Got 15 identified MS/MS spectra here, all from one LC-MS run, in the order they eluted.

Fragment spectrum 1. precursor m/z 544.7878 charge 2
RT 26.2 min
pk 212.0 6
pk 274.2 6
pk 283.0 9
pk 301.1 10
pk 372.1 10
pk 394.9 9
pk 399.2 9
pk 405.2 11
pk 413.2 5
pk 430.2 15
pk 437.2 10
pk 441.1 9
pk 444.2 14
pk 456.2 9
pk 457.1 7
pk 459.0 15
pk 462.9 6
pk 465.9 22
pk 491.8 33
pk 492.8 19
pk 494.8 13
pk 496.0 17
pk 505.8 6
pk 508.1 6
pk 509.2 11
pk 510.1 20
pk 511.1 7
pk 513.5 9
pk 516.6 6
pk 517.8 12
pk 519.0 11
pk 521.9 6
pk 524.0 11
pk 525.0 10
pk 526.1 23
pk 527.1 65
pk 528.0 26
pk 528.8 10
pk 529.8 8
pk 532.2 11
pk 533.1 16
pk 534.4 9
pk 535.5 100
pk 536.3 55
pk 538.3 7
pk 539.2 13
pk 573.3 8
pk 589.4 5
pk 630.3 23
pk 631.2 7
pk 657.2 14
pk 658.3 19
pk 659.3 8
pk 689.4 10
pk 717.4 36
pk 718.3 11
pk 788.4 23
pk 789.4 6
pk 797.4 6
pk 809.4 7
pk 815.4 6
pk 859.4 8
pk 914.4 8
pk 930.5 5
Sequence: ASAAASGEGLVR
Est. probability: 0.99
Fragment annotation: 212.0: b3-H2O, 274.2: y2, 283.0: b4-H2O, 301.1: b4, 372.1: b5, 394.9: y8 2+, 430.2: y9 2+, 441.1: b6-H2O, 444.2: y4, 465.9: y10 2+, 509.2: y11 2+, 535.5: precursor-H2O 2+, 573.3: y5, 630.3: y6, 631.2: y6 M+1, 717.4: y7, 718.3: y7 M+1, 788.4: y8, 789.4: y8 M+1, 797.4: b10-H2O, 815.4: b10, 859.4: y9, 914.4: b11, 930.5: y10

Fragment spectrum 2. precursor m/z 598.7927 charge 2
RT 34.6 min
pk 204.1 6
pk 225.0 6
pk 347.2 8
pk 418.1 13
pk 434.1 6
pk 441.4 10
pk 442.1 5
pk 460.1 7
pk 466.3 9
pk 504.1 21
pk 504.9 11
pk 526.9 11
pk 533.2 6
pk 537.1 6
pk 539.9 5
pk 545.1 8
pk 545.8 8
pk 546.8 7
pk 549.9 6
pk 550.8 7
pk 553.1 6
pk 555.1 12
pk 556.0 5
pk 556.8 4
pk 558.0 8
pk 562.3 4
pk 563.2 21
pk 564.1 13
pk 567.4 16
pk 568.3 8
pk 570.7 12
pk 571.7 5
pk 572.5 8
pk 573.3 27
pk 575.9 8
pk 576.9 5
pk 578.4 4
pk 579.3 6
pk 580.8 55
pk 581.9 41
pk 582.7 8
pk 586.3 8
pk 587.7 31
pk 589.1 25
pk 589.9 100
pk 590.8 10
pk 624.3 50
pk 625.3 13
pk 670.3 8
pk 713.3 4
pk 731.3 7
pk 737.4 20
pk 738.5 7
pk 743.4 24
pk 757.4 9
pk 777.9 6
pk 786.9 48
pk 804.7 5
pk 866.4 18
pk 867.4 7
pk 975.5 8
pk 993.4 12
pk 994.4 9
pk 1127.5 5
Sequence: GSGEEIGTYVGK
Est. probability: 0.99
Fragment annotation: 204.1: y2, 460.1: b5, 466.3: y4, 526.9: y10 2+, 555.1: b6-H2O, 556.0: b6-H2O M+1, 567.4: y5, 573.3: b6, 589.9: precursor-H2O 2+, 624.3: y6, 625.3: y6 M+1, 713.3: b8-H2O, 731.3: b8, 737.4: y7, 738.5: y7 M+1, 866.4: y8, 867.4: y8 M+1, 975.5: b10-H2O, 993.4: b10, 994.4: b10 M+1

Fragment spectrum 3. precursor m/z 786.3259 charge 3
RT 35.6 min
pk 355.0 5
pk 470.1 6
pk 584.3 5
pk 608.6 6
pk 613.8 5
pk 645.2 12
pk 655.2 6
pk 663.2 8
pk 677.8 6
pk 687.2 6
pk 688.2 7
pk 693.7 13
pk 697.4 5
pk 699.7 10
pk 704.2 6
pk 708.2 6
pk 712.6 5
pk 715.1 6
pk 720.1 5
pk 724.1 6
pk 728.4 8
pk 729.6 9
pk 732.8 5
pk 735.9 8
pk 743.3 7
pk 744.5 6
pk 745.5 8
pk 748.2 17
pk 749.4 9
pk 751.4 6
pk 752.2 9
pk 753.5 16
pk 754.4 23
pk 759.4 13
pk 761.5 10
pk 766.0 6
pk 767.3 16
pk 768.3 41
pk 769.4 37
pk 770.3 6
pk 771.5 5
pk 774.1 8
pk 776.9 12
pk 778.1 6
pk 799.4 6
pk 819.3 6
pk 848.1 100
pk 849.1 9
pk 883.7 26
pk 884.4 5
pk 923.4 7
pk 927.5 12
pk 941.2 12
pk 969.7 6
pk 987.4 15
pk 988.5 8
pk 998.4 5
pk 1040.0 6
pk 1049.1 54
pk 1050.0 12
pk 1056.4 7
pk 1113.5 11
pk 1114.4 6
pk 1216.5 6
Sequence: METDDAPQDPASSAGDHMQEPK
Est. probability: 0.90
Fragment annotation: 645.2: b6-H2O, 663.2: b6, 677.8: y13 2+, 699.7: y20 3+ or b14-H2O 2+, 728.4: b15-H2O 2+, 751.4: y6-H2O, 799.4: y15 2+, 848.1: y16 2+, 883.7: y17 2+, 884.4: y7, 923.4: y8-H2O, 941.2: y18 2+, 998.4: y19 2+, 1049.1: y20 2+, 1113.5: y21 2+

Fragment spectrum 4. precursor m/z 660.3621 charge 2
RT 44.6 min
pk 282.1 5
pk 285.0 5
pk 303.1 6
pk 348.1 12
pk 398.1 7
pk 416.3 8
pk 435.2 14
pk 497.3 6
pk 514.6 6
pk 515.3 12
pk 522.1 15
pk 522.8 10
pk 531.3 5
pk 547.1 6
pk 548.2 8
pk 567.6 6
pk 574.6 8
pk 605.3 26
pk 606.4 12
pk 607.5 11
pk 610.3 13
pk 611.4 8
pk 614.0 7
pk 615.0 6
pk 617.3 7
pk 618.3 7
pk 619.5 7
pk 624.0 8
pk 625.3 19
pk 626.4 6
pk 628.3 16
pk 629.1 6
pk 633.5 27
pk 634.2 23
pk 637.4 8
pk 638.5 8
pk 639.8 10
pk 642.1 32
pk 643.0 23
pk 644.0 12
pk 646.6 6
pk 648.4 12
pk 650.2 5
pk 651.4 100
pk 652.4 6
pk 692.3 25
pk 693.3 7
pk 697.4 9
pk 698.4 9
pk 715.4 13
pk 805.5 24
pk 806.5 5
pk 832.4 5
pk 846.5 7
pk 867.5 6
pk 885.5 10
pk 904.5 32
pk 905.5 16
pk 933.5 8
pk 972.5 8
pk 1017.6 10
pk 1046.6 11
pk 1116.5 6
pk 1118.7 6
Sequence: SNTIVLSGLSGSGK
Est. probability: 0.99
Fragment annotation: 303.1: b3, 348.1: y4, 416.3: b4, 435.2: y5, 497.3: b5-H2O, 515.3: b5, 531.3: y6-NH3, 548.2: y6, 605.3: y7, 606.4: y7 M+1, 610.3: b6-H2O, 628.3: b6, 651.4: precursor-H2O 2+, 692.3: y8, 693.3: y8 M+1, 697.4: b7-H2O, 698.4: b7-NH3, 715.4: b7, 805.5: y9, 806.5: y9 M+1, 867.5: b9-H2O, 885.5: b9, 904.5: y10, 905.5: y10 M+1, 972.5: b10, 1017.6: y11, 1116.5: b12, 1118.7: y12

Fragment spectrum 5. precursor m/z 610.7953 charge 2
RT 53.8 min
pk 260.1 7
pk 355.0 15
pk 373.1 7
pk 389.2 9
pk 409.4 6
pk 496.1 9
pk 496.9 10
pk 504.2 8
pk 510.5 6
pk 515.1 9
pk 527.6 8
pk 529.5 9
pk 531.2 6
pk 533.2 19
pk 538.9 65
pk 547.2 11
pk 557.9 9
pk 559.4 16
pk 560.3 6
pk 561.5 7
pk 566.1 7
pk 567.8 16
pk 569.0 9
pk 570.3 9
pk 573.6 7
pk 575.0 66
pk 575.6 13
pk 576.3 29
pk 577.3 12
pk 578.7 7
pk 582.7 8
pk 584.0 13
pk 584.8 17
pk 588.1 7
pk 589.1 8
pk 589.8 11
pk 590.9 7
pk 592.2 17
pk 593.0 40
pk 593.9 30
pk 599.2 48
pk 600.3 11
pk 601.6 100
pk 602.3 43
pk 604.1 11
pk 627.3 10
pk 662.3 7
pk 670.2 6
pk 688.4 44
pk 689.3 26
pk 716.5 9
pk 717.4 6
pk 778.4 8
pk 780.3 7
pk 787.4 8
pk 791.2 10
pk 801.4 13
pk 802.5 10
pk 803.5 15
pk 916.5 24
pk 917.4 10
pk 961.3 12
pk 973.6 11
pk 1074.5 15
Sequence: GSC[+57.0215]DIEDALLK
Est. probability: 0.99
Fragment annotation: 260.1: y2, 373.1: y3, 515.1: b5-H2O, 533.2: b5, 538.9: y9 2+, 559.4: y5, 560.3: y5 M+1, 601.6: precursor-H2O 2+, 662.3: b6, 688.4: y6, 801.4: y7, 916.5: y8, 917.4: y8 M+1, 961.3: b9, 1074.5: b10

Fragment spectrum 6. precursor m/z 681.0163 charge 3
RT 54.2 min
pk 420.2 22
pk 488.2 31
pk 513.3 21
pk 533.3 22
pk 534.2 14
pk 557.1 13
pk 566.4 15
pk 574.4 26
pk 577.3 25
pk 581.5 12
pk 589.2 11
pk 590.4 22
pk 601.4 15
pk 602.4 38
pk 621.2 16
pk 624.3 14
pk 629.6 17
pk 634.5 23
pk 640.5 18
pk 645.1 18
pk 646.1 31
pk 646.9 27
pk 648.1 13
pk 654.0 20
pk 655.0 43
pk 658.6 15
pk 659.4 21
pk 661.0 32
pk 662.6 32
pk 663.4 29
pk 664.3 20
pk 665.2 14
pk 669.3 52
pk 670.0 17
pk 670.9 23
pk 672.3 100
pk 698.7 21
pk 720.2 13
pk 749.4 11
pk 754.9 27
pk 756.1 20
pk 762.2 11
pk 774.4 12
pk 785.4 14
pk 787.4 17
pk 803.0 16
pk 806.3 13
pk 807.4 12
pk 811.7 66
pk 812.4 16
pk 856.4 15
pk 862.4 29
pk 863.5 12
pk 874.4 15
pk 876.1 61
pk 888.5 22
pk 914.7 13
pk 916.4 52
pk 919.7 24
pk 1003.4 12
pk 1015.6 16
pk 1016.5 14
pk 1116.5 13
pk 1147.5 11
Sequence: NHPSALEIYQNQLLESGK
Est. probability: 0.99
Fragment annotation: 420.2: y4, 513.3: b9 2+, 533.3: y5, 577.3: b10 2+, 590.4: y10 2+, 602.4: b6-H2O, 634.5: b11 2+, 749.4: b7, 754.9: b13 2+, 774.4: y7, 811.7: b14 2+, 862.4: b8, 863.5: b8 M+1, 876.1: b15 2+, 888.5: y8, 919.7: b16 2+

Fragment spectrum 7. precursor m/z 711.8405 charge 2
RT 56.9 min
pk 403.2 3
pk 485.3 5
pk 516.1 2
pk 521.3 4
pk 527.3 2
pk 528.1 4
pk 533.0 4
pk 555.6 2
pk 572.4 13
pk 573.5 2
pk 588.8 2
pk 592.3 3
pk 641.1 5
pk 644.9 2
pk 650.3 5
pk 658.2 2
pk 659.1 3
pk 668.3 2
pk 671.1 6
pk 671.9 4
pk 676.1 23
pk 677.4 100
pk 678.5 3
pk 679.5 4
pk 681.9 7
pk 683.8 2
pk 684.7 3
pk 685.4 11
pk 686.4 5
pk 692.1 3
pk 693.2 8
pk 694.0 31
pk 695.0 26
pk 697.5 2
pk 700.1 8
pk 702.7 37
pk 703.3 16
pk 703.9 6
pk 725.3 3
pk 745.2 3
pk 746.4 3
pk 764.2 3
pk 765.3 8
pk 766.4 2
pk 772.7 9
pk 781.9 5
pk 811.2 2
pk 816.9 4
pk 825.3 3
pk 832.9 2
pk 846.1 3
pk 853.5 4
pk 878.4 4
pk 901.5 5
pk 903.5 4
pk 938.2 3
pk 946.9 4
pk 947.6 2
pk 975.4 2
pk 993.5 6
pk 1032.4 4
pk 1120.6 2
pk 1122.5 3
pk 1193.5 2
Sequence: QTAEDLDEFLNK
Est. probability: 0.99
Fragment annotation: 521.3: y4, 527.3: b5-H2O, 528.1: b5-NH3, 650.3: y5, 658.2: b6, 702.7: precursor-H2O 2+, 765.3: y6, 766.4: y6 M+1, 878.4: y7, 975.4: y8-H2O, 993.5: y8, 1032.4: b9-NH3, 1122.5: y9, 1193.5: y10

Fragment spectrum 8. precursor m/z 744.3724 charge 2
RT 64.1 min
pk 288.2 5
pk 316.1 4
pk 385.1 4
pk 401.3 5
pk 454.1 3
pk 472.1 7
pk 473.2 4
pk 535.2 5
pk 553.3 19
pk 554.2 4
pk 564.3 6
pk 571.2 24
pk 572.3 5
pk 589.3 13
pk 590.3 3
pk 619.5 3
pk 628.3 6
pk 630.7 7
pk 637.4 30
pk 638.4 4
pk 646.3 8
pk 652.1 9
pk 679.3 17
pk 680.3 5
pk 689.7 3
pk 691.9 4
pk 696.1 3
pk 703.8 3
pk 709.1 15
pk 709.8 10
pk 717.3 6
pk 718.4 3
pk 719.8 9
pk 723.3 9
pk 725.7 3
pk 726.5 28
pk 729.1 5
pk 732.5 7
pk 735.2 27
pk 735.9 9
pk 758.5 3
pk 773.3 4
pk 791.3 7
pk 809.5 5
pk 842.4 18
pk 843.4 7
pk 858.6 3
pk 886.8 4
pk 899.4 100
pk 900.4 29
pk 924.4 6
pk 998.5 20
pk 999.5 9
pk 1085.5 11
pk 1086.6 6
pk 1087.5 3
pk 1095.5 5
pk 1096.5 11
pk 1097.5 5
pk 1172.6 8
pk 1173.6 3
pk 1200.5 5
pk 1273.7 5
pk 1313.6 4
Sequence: DVTSSVGYDYILR
Est. probability: 0.99
Fragment annotation: 316.1: b3, 385.1: b4-H2O, 401.3: y3, 472.1: b5-H2O, 564.3: y4, 571.2: b6-H2O, 572.3: b6-H2O M+1, 589.3: b6, 590.3: b6 M+1, 637.4: y11 2+, 646.3: b7, 679.3: y5, 680.3: y5 M+1, 735.2: precursor-H2O 2+, 791.3: b8-H2O, 809.5: b8, 842.4: y6, 843.4: y6 M+1, 899.4: y7, 900.4: y7 M+1, 924.4: b9, 998.5: y8, 999.5: y8 M+1, 1085.5: y9, 1086.6: y9 M+1, 1172.6: y10, 1173.6: y10 M+1, 1200.5: b11, 1273.7: y11, 1313.6: b12

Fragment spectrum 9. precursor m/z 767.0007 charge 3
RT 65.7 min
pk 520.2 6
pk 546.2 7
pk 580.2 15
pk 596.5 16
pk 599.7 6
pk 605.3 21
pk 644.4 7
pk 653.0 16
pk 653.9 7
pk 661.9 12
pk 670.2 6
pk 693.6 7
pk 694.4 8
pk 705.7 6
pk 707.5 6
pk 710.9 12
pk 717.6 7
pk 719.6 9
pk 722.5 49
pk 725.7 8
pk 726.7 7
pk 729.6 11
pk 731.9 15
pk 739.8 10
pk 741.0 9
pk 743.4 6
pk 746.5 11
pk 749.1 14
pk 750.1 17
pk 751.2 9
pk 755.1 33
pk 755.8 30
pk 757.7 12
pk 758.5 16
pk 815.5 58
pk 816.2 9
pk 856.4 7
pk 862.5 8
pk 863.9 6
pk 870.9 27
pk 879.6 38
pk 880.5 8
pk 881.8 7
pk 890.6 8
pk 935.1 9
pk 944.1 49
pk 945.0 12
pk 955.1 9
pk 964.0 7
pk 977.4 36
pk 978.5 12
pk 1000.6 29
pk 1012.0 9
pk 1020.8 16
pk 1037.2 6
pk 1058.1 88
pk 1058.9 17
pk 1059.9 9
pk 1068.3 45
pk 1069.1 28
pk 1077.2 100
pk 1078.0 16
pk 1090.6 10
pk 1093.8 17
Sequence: IADLEQWGGMMGAGHDYYER
Est. probability: 0.90
Fragment annotation: 599.7: y10 2+, 670.2: b6, 722.5: y13 2+, 729.6: y19 3+, 815.5: y14 2+, 856.4: b7, 879.6: y15 2+, 944.1: y16 2+, 1000.6: y17 2+, 1058.1: y18 2+, 1093.8: y19 2+

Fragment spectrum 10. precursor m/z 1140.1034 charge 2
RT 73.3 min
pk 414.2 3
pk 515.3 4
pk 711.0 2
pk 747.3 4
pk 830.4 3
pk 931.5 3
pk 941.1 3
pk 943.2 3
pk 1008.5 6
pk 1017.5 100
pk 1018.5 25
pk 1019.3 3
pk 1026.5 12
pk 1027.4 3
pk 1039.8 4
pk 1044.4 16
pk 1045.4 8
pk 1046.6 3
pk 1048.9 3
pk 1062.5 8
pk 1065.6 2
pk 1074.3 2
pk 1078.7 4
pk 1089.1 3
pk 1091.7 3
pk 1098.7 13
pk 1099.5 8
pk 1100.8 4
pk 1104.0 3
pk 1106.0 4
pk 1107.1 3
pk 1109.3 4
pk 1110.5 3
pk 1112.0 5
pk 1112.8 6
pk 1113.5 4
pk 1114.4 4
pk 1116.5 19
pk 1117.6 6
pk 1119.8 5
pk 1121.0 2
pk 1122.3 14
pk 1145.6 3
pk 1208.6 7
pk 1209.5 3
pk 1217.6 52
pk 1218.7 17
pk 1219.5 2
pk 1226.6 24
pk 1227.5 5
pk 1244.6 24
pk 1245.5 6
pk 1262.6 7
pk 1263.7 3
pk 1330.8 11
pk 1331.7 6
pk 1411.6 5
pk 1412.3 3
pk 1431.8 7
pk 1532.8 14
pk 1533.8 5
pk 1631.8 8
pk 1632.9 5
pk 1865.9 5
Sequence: ATSDSSVVTTITVPELYTPGLK
Est. probability: 0.90
Fragment annotation: 414.2: y4, 515.3: y5, 747.3: b8, 830.4: b9-H2O, 931.5: b10-H2O, 1017.5: y9, 1018.5: y9 M+1, 1044.4: b11-H2O, 1045.4: b11-H2O M+1, 1062.5: b11, 1098.7: y10-H2O, 1116.5: y10, 1117.6: y10 M+1, 1145.6: b12-H2O, 1217.6: y11, 1218.7: y11 M+1, 1244.6: b13-H2O, 1245.5: b13-H2O M+1, 1262.6: b13, 1263.7: b13 M+1, 1330.8: y12, 1431.8: y13, 1532.8: y14, 1533.8: y14 M+1, 1631.8: y15, 1632.9: y15 M+1, 1865.9: b18

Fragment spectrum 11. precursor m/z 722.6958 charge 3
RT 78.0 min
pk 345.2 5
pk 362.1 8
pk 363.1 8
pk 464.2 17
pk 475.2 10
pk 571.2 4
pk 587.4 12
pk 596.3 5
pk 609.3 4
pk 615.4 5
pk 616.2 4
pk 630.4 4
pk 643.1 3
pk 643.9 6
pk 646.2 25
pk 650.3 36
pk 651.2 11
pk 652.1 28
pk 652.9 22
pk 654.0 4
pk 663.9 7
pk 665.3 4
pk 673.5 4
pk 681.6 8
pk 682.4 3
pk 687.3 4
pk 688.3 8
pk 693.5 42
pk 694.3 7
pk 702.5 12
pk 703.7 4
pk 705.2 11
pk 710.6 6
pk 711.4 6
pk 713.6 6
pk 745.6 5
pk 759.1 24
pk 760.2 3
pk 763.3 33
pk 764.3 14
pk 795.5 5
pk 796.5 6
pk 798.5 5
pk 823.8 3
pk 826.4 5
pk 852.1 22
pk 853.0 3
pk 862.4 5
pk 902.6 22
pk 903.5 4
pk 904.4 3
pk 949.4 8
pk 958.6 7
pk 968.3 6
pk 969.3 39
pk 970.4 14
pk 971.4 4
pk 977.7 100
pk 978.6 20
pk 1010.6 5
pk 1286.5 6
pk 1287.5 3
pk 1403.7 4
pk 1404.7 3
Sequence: LVPFNPAYEDASVLWTESK
Est. probability: 0.99
Fragment annotation: 345.2: y3-H2O, 363.1: y3, 464.2: y4, 475.2: y8 2+, 571.2: b5, 609.3: b11 2+, 650.3: y5, 651.2: y5 M+1, 693.5: b13-H2O 2+, 702.5: b13 2+, 759.1: b14 2+, 763.3: y6, 764.3: y6 M+1, 798.5: y14 2+, 852.1: b15 2+, 862.4: y7, 902.6: b16 2+, 949.4: y8, 977.7: y17 2+, 1010.6: b18 2+, 1286.5: b12-H2O, 1403.7: b13, 1404.7: b13 M+1

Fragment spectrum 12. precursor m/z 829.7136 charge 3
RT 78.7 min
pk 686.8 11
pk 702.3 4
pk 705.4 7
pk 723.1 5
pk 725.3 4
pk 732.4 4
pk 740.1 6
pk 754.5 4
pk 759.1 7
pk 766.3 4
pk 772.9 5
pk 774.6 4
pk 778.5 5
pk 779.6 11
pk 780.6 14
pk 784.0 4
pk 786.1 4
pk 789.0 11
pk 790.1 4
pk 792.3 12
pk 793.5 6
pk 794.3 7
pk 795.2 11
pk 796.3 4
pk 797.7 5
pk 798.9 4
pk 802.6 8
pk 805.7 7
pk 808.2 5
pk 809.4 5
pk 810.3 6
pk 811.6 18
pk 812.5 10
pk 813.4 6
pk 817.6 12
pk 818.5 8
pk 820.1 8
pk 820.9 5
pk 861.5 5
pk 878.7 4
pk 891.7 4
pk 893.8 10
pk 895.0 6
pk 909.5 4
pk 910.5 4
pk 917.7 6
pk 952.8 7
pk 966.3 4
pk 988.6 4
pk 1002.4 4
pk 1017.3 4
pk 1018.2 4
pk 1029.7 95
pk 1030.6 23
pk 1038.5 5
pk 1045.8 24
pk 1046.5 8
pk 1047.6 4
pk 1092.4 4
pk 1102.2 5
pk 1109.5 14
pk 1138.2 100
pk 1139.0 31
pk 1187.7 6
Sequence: IVGC[+57.0215]PGDEGEDEHDVVWFWLK
Est. probability: 0.90
Fragment annotation: 686.8: y17 3+, 779.6: y5, 792.3: y20 3+, 1029.7: y17 2+, 1109.5: y18 2+, 1138.2: y19 2+

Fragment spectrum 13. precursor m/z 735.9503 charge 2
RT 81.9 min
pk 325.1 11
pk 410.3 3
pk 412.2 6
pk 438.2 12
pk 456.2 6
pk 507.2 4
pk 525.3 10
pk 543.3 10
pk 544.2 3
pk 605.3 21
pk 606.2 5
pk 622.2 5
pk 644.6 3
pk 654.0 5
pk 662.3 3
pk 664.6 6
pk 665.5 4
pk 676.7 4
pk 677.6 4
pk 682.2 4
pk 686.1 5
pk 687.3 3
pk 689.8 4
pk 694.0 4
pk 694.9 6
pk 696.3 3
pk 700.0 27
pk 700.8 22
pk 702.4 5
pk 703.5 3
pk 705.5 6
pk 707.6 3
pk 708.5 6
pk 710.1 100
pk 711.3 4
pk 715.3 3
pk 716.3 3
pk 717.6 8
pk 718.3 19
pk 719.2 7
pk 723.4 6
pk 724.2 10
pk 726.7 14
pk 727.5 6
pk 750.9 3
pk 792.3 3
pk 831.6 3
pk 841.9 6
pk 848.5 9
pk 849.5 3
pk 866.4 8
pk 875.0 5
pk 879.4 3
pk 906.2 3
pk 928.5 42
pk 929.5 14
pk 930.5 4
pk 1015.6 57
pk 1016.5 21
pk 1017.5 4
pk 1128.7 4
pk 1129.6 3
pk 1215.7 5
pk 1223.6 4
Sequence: AALSISPILPLFTK
Est. probability: 0.99
Fragment annotation: 325.1: b4-H2O, 438.2: b5-H2O, 456.2: b5, 525.3: b6-H2O, 543.3: b6, 544.2: b6 M+1, 605.3: y5, 606.2: y5 M+1, 718.3: y6, 719.2: y6 M+1, 726.7: precursor-H2O 2+, 831.6: y7, 848.5: b9-H2O, 849.5: b9-H2O M+1, 866.4: b9, 928.5: y8, 929.5: y8 M+1, 1015.6: y9, 1016.5: y9 M+1, 1128.7: y10, 1129.6: y10 M+1, 1215.7: y11, 1223.6: b12

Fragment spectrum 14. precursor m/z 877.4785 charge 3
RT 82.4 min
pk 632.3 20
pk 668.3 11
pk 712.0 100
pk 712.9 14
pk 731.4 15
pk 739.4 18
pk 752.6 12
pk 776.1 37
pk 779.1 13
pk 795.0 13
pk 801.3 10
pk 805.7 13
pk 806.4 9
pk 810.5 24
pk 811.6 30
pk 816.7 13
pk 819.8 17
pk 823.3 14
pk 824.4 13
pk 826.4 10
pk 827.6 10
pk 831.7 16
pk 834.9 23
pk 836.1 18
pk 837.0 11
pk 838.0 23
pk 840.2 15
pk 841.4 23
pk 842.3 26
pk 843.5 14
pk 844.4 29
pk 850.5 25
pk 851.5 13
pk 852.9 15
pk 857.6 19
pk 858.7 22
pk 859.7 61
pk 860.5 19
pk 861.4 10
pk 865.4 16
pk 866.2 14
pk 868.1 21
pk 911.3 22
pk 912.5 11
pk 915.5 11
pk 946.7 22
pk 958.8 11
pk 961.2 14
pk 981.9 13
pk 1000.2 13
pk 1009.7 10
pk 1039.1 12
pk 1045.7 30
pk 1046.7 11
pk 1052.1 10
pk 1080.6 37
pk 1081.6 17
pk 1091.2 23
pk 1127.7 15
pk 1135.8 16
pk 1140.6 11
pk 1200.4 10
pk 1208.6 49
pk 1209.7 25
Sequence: AALAEVLAAAQAQPQGPGAALVTVAEGR
Est. probability: 0.90
Fragment annotation: 632.3: y6, 668.3: b7, 712.0: y15 2+, 731.4: y7, 739.4: b8, 776.1: y16 2+, 811.6: y17 2+, 826.4: y8-H2O, 844.4: y8, 915.5: y9, 946.7: y20 2+, 1000.2: b22 2+, 1080.6: b12, 1081.6: b12 M+1, 1135.8: b25 2+, 1140.6: y12, 1208.6: b13, 1209.7: b13 M+1

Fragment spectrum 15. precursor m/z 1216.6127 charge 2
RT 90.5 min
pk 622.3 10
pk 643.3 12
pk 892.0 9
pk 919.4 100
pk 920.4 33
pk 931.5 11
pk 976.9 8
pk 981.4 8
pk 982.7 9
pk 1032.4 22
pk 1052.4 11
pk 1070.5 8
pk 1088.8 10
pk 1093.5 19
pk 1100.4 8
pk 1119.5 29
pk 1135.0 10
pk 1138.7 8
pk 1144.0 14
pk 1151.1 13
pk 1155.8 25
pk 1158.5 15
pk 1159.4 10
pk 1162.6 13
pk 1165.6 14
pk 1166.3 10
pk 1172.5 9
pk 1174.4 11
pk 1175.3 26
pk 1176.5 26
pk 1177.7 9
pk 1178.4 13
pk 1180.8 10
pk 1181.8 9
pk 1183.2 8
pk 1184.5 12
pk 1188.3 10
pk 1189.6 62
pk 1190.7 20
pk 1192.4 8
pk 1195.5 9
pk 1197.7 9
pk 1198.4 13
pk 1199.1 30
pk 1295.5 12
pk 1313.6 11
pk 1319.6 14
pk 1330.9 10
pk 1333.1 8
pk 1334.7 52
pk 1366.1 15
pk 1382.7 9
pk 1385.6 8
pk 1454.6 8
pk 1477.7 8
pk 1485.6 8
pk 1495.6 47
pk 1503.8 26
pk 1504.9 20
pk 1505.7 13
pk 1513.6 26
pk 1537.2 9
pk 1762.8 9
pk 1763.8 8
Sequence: VGAEAELEQWVTSLPSLTTGESK
Est. probability: 0.90
Fragment annotation: 622.3: y6, 919.4: y9, 920.4: y9 M+1, 1032.4: y10, 1119.5: y11, 1138.7: y21 2+, 1184.5: a11, 1195.5: b11-NH3, 1295.5: b12-H2O, 1313.6: b12, 1319.6: y13, 1485.6: a14, 1495.6: b14-H2O, 1505.7: y14, 1513.6: b14, 1762.8: y16, 1763.8: y16 M+1

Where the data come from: Enzymatic digestion was performed using trypsin. For these spectra the fragmentation method was CID. Fragment tolerance: 0.5 m/z.